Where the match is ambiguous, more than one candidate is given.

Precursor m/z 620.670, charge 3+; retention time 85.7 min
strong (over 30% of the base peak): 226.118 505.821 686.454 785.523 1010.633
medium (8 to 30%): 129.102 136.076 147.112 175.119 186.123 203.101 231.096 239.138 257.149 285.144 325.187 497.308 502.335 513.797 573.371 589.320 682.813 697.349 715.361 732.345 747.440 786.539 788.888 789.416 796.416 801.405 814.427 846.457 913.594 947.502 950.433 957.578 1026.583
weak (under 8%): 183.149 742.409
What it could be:
* KENIETVVTGSLDDLVK (90%)
Modified residues: none
Formula: C80H138N20O30
Matched intensity: 21%
Bond coverage: 6 of 16
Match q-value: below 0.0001
Protein's organism: Mus musculus
Residues whose order the peaks leave open: K1-T6, G10-L12, D13-V16
Annotation:
147.112 → y1
589.320 → y5
846.457 → y8
947.502 → y9
715.361 → b6
814.427 → b7
129.102 → y1-H2O
697.349 → b6-H2O
796.416 → b7-H2O
Looks chimeric with: TEPQVLATLLR (2+, m/z 620.87): y1 175.119, b2 231.096, y4 502.335, y5 573.371, y6 686.454, y7 785.523, y9 1010.633

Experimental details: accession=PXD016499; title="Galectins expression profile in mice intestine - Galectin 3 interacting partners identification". The biological material was derived from Mus musculus. Sample conditions: strain: C57BL/6; material: jejunum enterocytes. Proteins were cut into peptides with trypsin. Ions fragmented via HCD.